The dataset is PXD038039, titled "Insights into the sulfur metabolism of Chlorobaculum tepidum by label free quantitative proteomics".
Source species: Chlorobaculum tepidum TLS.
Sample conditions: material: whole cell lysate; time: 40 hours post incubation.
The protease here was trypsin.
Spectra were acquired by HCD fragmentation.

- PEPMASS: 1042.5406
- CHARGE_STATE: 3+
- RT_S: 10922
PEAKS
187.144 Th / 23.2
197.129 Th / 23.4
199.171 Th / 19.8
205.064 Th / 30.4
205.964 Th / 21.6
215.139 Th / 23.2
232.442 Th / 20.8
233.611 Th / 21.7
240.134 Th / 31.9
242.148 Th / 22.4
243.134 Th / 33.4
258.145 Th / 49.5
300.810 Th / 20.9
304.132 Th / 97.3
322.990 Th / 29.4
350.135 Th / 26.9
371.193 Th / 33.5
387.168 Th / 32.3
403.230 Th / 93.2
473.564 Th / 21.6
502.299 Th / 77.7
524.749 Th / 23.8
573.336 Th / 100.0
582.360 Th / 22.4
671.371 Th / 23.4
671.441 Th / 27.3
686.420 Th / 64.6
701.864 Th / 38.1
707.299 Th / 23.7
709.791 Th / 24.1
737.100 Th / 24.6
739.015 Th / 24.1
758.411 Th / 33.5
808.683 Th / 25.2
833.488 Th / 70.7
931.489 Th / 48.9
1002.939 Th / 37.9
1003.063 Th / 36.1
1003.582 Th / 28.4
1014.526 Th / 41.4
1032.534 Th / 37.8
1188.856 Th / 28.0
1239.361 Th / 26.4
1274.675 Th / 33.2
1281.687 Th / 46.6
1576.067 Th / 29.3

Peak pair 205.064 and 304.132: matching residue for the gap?
They sit 99.068 apart, and that matches valine (V) (residue mass 99.068).

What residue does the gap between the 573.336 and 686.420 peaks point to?
The interval measures 113.084 and matches leucine or isoleucine (L/I), residue mass 113.084.

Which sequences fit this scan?
M[Oxidation]GVTIGKDITLEQLEAEYDAVFIAVGAQK, 99%

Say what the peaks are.
int. TI-CO (187.144); int. TI-H2O (197.129); b2 (205.064); int. TI (215.139); b3-CH4SO (240.134); int. QL (242.148); int. LE (243.134); y2-NH3 (258.145); b3 (304.132); int. YDA (350.135); int. LEQ (371.193); b4-H2O (387.168); y4 (403.230); y5 (502.299); y6 (573.336); y7 (686.420); b13++ (701.864); b14++ (758.411); y8 (833.488); b9 (931.489); y10 (1003.582); b10-H2O (1014.526); b10 (1032.534); b12 (1274.675); y12 (1281.687)

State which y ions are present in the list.
y4, y5, y6, y7, y8, y10 and y12.